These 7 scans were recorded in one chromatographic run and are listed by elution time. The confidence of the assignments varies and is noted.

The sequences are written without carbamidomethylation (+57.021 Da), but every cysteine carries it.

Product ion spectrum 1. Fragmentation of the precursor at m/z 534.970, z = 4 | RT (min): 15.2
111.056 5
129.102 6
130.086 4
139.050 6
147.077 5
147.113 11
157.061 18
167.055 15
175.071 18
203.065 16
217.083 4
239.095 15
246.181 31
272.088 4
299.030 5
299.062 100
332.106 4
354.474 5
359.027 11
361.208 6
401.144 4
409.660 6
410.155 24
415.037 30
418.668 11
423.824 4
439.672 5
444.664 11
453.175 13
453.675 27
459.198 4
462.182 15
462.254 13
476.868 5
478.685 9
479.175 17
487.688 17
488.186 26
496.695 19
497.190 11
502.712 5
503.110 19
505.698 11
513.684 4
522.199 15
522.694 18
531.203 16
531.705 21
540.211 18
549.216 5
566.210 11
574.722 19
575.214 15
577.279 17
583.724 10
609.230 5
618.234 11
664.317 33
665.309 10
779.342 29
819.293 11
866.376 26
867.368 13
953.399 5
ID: QGHHSSSDSSSSSSDSDTDVK
Confidence in the match: 0.99
Modified residues: none; Backbone bonds with an ion: 13 of 20
Explained peaks: 129.10 [y1-H2O+] | 130.09 [y1-NH3+] | 147.11 [y1+] | 246.18 [y2+] | 332.11 [int(DTD)] | 361.21 [y3+] | 409.66 [b8-H2O++] | 410.16 [b8-NH3++] | 418.67 [b8++] | 453.18 [b9-H2O++] | 453.68 [b9-NH3++] | 462.18 [b9++] | 462.25 [y4+] | 496.70 [b10-H2O++] | 497.19 [b10-NH3++] | 505.70 [b10++] | 540.21 [b11-H2O++] | 549.22 [b11++] | 577.28 [y5+] | 583.72 [b12-H2O++] | 664.32 [y6+] | 779.34 [y7+] | 819.29 [b8-NH3+] | 866.38 [y8+] | 953.40 [y9+]

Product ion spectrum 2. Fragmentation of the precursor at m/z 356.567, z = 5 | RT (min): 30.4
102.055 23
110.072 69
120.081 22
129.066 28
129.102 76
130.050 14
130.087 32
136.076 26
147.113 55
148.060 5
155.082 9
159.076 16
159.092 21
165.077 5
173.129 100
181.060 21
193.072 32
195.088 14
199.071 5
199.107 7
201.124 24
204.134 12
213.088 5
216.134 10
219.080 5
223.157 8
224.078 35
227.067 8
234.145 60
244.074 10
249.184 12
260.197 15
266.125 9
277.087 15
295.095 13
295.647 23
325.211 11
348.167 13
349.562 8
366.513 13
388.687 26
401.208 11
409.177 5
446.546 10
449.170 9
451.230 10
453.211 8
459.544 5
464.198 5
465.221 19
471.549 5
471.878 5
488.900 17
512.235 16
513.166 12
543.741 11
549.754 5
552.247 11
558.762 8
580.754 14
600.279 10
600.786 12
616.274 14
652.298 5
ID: QDAAGHIERHAEDDSK
Confidence in the match: 0.90
Modified residues: none; Backbone bonds with an ion: 7 of 15
Explained peaks: 102.06 [immonium E] | 110.07 [immonium H] | 129.10 [y1-H2O+] | 130.09 [y1-NH3+] | 147.11 [y1+] | 216.13 [y2-H2O+] | 227.07 [b2-NH3+] | 234.15 [y2+] | 266.13 [int(AGH)] | 464.20 [y4+] | 465.22 [y12+++] | 488.90 [y13+++] | 543.74 [y9++] | 549.75 [b10-NH3++] | 600.28 [y10++] | 600.79 [y10++ M+1]

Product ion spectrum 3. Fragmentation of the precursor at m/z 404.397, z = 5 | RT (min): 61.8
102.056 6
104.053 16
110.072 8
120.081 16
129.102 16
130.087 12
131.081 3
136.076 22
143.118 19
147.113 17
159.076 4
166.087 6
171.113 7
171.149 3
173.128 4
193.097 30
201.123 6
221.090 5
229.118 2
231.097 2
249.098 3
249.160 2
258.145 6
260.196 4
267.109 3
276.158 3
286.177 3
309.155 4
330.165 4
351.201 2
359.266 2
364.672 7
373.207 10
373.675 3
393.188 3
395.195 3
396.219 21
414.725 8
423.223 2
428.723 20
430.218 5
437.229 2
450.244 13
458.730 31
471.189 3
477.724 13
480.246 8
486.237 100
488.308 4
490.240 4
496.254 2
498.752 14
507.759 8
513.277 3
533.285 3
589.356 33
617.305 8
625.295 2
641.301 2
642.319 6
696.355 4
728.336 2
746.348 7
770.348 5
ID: SARERAGQDMGLEHGFEK
Confidence in the match: 0.99
Modified residues: none; Backbone bonds with an ion: 11 of 17
Explained peaks: 102.06 [immonium E] | 104.05 [immonium M] | 110.07 [immonium H] | 120.08 [immonium F] | 129.10 [y1-H2O+] | 130.09 [y1-NH3+] | 131.08 [a2+] | 143.12 [int(GL-CO)] | 147.11 [y1+] | 159.08 [b2+] | 171.11 [int(GL)] | 249.10 [int(EH-H2O)] | 258.15 [y2-H2O+] | 267.11 [int(EH)] | 276.16 [y2+] | 309.16 [y5++] | 364.67 [y6-H2O++] | 373.68 [y6++] | 423.22 [y3+] | 428.72 [b8++] | 430.22 [y7++] | 458.73 [y8++] | 477.72 [b9-NH3++] | 480.25 [y4+] | 486.24 [b9++] | 617.31 [y5+] | 728.34 [y6-H2O+] | 746.35 [y6+]

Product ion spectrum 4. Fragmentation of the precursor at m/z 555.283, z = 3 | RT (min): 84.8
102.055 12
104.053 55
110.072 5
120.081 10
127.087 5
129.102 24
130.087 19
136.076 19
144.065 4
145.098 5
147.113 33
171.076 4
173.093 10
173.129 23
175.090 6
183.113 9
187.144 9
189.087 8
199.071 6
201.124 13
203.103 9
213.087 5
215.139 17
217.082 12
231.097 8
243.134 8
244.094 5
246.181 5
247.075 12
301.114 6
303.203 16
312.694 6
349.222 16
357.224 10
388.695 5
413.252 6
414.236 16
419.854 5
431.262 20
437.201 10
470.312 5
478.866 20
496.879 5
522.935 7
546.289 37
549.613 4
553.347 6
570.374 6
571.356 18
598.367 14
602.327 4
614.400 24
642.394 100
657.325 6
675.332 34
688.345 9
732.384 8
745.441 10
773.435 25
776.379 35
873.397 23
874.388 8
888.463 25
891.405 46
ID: SIRITAMDTEDQGVK
Confidence in the match: 0.99
Modified residues: none; Backbone bonds with an ion: 13 of 14
Explained peaks: 102.06 [immonium E] | 104.05 [immonium M] | 129.10 [y1-H2O+] | 130.09 [y1-NH3+] | 145.10 [int(TA-CO)] | 147.11 [y1+] | 173.09 [int(TA)] | 173.13 [a2+] | 183.11 [b2-H2O+] | 187.14 [int(IT-CO)] | 189.09 [int(DT-CO)] | 199.07 [int(DT-H2O)] | 201.12 [b2+] | 203.10 [int(TE-CO)] | 213.09 [int(TE-H2O)] | 215.14 [int(IT)] | 217.08 [int(DT)] | 231.10 [int(TE)] | 244.09 [int(DQ)] | 246.18 [y2+] | 247.08 [int(MD)] | 301.11 [int(DQG)] | 303.20 [y3+] | 312.69 [b6-H2O++] | 357.22 [b3+] | 388.70 [y7++] | 413.25 [y4-H2O+] | 414.24 [y4-NH3+] | 431.26 [y4+] | 437.20 [y8-H2O++] | 470.31 [b4+] | 546.29 [y5+] | 553.35 [b5-H2O+] | 571.36 [b5+] | 614.40 [a6+] | 642.39 [b6+] | 657.33 [y6-H2O+] | 675.33 [y6+] | 745.44 [a7+] | 773.44 [b7+] | 776.38 [y7+] | 873.40 [y8-H2O+] | 874.39 [y8-NH3+] | 888.46 [b8+] | 891.41 [y8+]

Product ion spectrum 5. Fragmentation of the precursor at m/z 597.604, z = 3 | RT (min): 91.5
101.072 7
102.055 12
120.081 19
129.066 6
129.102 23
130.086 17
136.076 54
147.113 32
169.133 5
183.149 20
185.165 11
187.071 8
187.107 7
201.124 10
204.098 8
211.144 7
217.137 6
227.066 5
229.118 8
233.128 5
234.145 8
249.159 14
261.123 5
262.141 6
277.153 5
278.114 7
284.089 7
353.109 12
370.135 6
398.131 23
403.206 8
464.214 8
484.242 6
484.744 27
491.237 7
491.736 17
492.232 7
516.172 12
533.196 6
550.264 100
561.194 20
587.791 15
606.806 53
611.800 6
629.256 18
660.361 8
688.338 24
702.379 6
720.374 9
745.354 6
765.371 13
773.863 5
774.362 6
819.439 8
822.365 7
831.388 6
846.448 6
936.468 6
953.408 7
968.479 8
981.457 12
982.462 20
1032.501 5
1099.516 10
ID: EN(deam)GNYIMYARATSGDK
Confidence in the match: 0.95
Modified residues: deamidation on N2; Backbone bonds with an ion: 10 of 15
Explained peaks: 102.06 [a1+] | 129.10 [y1-H2O+] | 130.09 [y1-NH3+] | 136.08 [immonium Y] | 147.11 [y1+] | 227.07 [b2-H2O+] | 249.16 [int(YI-CO)] | 262.14 [y2+] | 277.15 [int(YI)] | 278.11 [int(NY)] | 284.09 [b3-H2O+] | 398.13 [b4-H2O+] | 403.21 [y8++] | 484.74 [y9++] | 550.26 [y10++] | 561.19 [b5-H2O+] | 606.81 [y11++] | 688.34 [y12++] | 745.35 [y13++] | 773.86 [y14++] | 774.36 [y14++ M+1] | 822.37 [y15-H2O++] | 831.39 [y15++] | 968.48 [y9+] | 1099.52 [y10+]

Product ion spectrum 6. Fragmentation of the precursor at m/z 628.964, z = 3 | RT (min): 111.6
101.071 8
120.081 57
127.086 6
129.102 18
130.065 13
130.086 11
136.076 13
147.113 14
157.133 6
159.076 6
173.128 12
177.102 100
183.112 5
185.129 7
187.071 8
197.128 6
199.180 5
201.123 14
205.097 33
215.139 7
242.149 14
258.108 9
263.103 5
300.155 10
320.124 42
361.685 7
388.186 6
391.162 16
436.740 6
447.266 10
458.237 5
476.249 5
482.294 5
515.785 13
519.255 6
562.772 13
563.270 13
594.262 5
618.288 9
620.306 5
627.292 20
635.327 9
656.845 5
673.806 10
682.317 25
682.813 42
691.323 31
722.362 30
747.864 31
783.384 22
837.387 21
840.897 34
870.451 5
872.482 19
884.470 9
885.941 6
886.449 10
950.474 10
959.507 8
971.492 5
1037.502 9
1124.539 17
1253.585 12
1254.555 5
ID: GFDALQESSLDSGMSGRK
Confidence in the match: 0.99
Modified residues: none; Backbone bonds with an ion: 13 of 17
Explained peaks: 101.07 [immonium Q] | 120.08 [immonium F] | 129.10 [y1-H2O+] | 130.09 [y1-NH3+] | 147.11 [y1+] | 157.13 [int(AL-CO)] | 159.08 [int(DA-CO)] | 173.13 [int(SL-CO)] | 177.10 [a2+] | 183.11 [int(SL-H2O)] | 185.13 [int(AL)] | 187.07 [int(DA)] | 201.12 [int(SL)] | 205.10 [b2+] | 242.15 [int(LQ)] | 258.11 [int(QE)] | 263.10 [int(FD)] | 300.16 [int(DAL)] | 320.12 [b3+] | 361.69 [y7++] | 391.16 [b4+] | 447.27 [y4+] | 519.26 [y10++] | 562.77 [y11++] | 563.27 [y11++ M+1] | 618.29 [y12-H2O++] | 627.29 [y12++] | 635.33 [y6+] | 682.32 [y13-H2O++] | 682.81 [y13-NH3++] | 691.32 [y13++] | 722.36 [y7+] | 747.86 [y14++] | 783.38 [y15++] | 837.39 [y8+] | 840.90 [y16++] | 950.47 [y9+] | 1037.50 [y10+] | 1124.54 [y11+] | 1253.59 [y12+]

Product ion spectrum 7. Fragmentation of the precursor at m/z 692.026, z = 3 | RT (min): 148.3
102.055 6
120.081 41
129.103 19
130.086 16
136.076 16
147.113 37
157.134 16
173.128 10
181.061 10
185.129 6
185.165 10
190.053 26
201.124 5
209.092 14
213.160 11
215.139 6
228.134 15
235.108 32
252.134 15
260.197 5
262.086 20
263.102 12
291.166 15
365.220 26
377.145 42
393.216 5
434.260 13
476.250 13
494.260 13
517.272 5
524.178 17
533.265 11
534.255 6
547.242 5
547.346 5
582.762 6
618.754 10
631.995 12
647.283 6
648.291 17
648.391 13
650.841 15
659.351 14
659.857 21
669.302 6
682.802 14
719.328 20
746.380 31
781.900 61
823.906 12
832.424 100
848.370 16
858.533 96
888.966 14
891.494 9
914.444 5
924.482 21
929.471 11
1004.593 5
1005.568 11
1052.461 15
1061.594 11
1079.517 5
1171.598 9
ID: EPALTAGRLLGFEAN(deam)GANGSK
Confidence in the match: 0.70
Competing matches: EPALTAGRLLGFEANGAN(deam)GSK (confidence 0.25)
The site of the modification is ambiguous.
Explained peaks for the first candidate: 102.06 [a1+] | 120.08 [immonium F] | 129.10 [y1-H2O+] | 130.09 [y1-NH3+] | 147.11 [y1+] | 157.13 [int(AL-CO)] | 185.13 [int(AL)] | 209.09 [b2-H2O+] | 215.14 [int(LT)] | 291.17 [y3+] | 393.22 [b4-H2O+] | 476.25 [y5+] | 494.26 [b5-H2O+] | 533.27 [y6+] | 648.29 [y7+] | 719.33 [y8+] | 746.38 [y15++] | 781.90 [y16++] | 823.91 [y17-NH3++] | 832.42 [y17++] | 848.37 [y9+] | 888.97 [y18++] | 891.49 [b9-H2O+] | 924.48 [y19++] | 1004.59 [b10-H2O+] | 1005.57 [b10-NH3+] | 1052.46 [y11+] | 1061.59 [b11-H2O+]

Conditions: Origin (species): Homo sapiens. Recorded for this sample: material: colorectal tissue, microdissected cells (FFPE); clinical group: adenoma. Protein cleavage by trypsin. The spectra were recorded with HCD fragmentation.